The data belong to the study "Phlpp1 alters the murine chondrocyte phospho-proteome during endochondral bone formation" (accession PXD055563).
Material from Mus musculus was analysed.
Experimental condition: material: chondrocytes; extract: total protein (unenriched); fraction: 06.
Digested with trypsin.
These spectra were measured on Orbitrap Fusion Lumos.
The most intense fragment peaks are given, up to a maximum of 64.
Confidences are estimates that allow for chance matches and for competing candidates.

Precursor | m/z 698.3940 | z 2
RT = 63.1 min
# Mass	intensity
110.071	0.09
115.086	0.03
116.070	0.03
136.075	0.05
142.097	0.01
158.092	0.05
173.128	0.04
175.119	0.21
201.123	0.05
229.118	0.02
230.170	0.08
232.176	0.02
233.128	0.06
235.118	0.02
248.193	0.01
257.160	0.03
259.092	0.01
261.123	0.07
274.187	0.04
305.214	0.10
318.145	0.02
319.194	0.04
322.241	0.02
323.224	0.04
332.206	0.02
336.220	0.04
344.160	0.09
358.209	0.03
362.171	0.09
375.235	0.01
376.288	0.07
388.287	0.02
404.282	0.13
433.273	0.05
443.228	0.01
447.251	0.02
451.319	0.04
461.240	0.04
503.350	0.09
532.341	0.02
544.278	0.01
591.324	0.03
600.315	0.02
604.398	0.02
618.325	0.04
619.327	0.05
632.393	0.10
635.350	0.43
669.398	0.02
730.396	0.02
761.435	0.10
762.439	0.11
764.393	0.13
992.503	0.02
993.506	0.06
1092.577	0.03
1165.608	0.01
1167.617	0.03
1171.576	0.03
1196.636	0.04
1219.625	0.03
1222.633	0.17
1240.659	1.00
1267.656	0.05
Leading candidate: (tmtpro)-VVEEPYTVR - 99%
Elemental formula: C57[13C]7H103N13[15N]2O19 | Theoretical neutral mass: 1394.7730 Da | Mass error: +0.3 ppm | Explained intensity: 42% | Backbone bonds with an ion: 7 of 8 | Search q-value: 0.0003 | Protein: Clustered mitochondria protein homolog (Cluh, Q5SW19) | Protein positions: 118-126 | Protein's organism: Mus musculus | Stretches of unproven order: P5-Y6
Peak annotations:
* 635.350 = y5
* 175.119 = y1
* 764.393 = y6
* 404.282 = b1
* 761.435 = b4
* 305.214 = whole tag
* 632.393 = b3
* 362.171 = int(PYT)
* 503.350 = b2
* 344.160 = int(PYT-H2O)
* 376.288 = a1
* 136.075 = imm Y
* 158.092 = y1-NH3
* 618.325 = y5-NH3
* 461.240 = int(PYTV)
* 274.187 = y2
* 358.209 = y3-NH3
* 257.160 = y2-NH3
* 604.398 = a3
* 992.503 = y8
* 375.235 = y3